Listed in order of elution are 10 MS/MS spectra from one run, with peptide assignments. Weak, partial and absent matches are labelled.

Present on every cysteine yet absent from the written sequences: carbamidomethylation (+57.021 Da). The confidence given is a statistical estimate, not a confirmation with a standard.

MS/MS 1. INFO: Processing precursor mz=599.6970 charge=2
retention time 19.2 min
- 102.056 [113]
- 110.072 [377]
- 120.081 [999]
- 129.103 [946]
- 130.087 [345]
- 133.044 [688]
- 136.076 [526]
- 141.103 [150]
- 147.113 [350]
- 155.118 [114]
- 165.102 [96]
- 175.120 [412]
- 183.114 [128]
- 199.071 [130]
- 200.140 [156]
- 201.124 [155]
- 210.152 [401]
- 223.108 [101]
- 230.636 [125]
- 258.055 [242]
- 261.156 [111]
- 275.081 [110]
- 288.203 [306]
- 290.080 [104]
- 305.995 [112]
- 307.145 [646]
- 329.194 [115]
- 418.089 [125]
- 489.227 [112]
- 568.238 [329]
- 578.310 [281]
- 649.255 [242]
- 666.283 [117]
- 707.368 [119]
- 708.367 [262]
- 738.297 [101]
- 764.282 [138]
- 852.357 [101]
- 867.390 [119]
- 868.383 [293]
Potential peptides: no confident match

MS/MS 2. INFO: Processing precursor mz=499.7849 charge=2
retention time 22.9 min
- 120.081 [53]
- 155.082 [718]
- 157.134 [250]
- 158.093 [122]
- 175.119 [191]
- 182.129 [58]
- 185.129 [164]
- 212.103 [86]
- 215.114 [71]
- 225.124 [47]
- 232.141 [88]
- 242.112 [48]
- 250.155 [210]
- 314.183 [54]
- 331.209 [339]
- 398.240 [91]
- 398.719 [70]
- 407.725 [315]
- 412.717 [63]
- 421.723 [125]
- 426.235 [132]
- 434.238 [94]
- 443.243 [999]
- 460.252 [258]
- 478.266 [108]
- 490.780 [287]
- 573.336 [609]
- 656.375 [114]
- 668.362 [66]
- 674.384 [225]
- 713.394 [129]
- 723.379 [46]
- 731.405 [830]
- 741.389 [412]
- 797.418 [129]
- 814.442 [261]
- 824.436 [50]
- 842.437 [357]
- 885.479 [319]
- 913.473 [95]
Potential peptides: {"IPVTQDGLR": "30%"}
Fragment assignments: 158.093 -> y1-NH3; 175.119 -> y1; 426.235 -> int(PVTQ); 434.238 -> y8-H2O 2+; 443.243 -> y8 2+; 460.252 -> y4; 490.780 -> p-H2O 2+; 885.479 -> y8

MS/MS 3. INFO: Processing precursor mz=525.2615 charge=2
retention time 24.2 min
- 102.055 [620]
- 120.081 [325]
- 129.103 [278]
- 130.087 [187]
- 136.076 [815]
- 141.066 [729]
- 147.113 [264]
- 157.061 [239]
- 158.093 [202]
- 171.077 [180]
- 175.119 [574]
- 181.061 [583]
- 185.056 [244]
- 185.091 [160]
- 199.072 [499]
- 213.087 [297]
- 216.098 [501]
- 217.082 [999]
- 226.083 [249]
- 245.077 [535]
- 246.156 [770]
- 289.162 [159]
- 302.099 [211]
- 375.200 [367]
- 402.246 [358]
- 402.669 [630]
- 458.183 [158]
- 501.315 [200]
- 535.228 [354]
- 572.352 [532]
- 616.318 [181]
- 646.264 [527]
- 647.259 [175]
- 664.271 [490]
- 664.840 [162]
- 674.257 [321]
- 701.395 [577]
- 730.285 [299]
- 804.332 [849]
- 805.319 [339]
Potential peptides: none found

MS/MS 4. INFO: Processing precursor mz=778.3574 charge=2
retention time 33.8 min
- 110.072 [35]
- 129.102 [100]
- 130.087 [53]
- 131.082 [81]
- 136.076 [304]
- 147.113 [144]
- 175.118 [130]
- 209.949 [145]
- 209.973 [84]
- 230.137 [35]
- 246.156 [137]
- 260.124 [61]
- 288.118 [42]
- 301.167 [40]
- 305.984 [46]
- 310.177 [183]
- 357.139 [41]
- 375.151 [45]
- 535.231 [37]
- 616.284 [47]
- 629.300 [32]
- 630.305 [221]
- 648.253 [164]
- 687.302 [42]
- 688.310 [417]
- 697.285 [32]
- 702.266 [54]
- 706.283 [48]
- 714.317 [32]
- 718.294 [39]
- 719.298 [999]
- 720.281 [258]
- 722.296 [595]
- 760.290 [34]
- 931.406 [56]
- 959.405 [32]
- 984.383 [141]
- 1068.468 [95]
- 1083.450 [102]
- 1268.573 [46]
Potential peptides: none found

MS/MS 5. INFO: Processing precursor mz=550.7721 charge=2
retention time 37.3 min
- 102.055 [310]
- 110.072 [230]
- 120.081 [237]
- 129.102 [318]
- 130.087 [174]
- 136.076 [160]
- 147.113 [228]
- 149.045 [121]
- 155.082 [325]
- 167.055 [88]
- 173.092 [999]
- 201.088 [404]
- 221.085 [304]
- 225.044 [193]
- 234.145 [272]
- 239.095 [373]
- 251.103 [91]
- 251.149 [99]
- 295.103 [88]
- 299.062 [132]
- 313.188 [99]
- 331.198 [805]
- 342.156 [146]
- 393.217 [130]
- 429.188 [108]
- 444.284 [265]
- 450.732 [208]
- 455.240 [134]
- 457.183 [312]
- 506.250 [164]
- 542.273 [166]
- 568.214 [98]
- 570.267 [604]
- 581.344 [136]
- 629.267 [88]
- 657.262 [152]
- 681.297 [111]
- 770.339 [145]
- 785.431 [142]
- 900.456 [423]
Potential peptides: no reliable match

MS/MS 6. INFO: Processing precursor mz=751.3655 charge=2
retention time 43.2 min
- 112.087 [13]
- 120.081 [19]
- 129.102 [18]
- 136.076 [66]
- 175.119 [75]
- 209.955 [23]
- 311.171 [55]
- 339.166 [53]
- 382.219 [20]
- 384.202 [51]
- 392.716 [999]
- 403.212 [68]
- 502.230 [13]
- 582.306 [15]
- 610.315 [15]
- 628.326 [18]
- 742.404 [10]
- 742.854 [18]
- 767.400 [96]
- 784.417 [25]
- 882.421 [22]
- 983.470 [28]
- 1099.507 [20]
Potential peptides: {"[Gln->pyro-Glu]-QNIYTDPQRPMR": "90%"}
Fragment assignments: 112.087 -> imm(R-NH3); 136.076 -> imm(Y); 175.119 -> y1; 311.171 -> a3; 339.166 -> b3; 382.219 -> int(PQR); 384.202 -> y6-NH3 2+; 392.716 -> y6 2+; 403.212 -> y3; 502.230 -> b4; 610.315 -> int(PQRPM); 742.854 -> p-NH3 2+; 767.400 -> y6-NH3; 784.417 -> y6; 882.421 -> y7-NH3; 983.470 -> y8-NH3; 1099.507 -> b9

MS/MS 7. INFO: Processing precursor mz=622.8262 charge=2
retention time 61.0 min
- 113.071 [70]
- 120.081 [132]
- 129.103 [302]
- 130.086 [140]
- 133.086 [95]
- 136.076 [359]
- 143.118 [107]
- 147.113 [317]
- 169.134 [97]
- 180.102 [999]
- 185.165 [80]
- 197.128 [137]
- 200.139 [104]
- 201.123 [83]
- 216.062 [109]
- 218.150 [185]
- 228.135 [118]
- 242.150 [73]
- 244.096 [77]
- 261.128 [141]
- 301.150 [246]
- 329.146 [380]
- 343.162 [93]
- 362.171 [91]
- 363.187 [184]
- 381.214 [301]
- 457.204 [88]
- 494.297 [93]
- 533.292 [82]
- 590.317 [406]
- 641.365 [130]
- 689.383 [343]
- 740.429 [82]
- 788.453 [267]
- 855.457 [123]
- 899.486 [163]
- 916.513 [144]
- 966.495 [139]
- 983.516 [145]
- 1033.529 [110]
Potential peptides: {"LM[Oxidation]QDVFIYAK via the M+1 peak": "90%"}
Fragment assignments: 120.081 -> imm(F); 129.103 -> y1-H2O; 130.086 -> y1-NH3; 136.076 -> imm(Y); 147.113 -> y1; 197.128 -> b2-CH4SO; 200.139 -> y2-H2O; 201.123 -> y2-NH3; 218.150 -> y2; 261.128 -> b2; 343.162 -> int(QDV); 362.171 -> int(DVF); 381.214 -> y3; 494.297 -> y4; 641.365 -> y5; 740.429 -> y6; 855.457 -> y7; 966.495 -> y8-NH3; 983.516 -> y8; 1033.529 -> b9-CH4SO

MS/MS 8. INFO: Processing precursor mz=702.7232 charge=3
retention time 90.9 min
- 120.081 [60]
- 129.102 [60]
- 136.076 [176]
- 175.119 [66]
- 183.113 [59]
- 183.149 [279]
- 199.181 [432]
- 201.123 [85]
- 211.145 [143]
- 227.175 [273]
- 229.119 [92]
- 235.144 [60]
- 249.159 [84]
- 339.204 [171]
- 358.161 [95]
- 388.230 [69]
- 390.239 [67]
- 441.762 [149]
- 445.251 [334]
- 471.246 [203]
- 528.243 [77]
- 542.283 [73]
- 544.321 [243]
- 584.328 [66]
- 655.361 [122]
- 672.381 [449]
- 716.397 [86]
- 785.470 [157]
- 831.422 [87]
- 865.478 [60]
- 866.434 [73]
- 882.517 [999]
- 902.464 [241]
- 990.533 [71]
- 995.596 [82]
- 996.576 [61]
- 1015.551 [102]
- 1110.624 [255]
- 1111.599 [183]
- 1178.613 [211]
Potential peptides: {"IIEDIANNIDIPIQVGGGVR": "50%", "IIDEIANNIDIPIQVGGGVR": "45%"}
Another sequence also explains some of the peaks.
Fragment assignments for the first candidate: 175.119 -> y1; 183.149 -> int(IP-CO); 199.181 -> a2; 201.123 -> int(DI-CO); 211.145 -> int(IP); 227.175 -> b2; 229.119 -> int(DI); 339.204 -> int(PIQ); 358.161 -> int(IED); 388.230 -> y4; 441.762 -> y9 2+; 445.251 -> y5; 471.246 -> b4; 544.321 -> y6; 584.328 -> b5; 655.361 -> b6; 672.381 -> y7; 785.470 -> y8; 865.478 -> y9-NH3; 866.434 -> b8-NH3; 882.517 -> y9; 995.596 -> y10; 1110.624 -> y11

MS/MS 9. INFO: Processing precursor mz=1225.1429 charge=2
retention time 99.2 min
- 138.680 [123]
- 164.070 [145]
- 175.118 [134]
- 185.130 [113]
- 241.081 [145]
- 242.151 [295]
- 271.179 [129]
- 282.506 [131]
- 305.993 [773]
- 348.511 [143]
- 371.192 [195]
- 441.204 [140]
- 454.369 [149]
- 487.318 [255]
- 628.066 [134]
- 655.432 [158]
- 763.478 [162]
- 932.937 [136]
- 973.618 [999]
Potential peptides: {"LQEEVIDEEEYVPIYILNIK": "90%"}
Fragment assignments: 242.151 -> b2; 371.192 -> b3; 487.318 -> y4; 763.478 -> y6; 973.618 -> y8

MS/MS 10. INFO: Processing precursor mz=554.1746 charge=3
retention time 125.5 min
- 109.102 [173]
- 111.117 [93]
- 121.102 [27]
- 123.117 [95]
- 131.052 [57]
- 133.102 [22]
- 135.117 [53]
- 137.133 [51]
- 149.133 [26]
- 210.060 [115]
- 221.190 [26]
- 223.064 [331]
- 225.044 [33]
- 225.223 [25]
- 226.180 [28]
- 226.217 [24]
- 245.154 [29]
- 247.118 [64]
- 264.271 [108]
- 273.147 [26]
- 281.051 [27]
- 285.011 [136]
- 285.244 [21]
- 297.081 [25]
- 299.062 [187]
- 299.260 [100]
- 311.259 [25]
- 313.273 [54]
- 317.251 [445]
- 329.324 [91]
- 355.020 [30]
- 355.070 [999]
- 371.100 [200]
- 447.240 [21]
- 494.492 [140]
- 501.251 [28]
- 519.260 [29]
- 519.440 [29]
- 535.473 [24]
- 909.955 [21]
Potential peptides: no peptide assigned

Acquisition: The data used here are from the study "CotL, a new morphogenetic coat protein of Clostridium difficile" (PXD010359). Biological source: Clostridioides difficile 630. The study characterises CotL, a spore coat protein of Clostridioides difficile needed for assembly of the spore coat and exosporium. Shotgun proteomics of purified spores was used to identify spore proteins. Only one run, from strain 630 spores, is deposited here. Experimental condition: strain: 630; material: spores; extract: total spore proteins, urea 8 M. The protease used was trypsin. Acquisition: HCD on Q Exactive HF.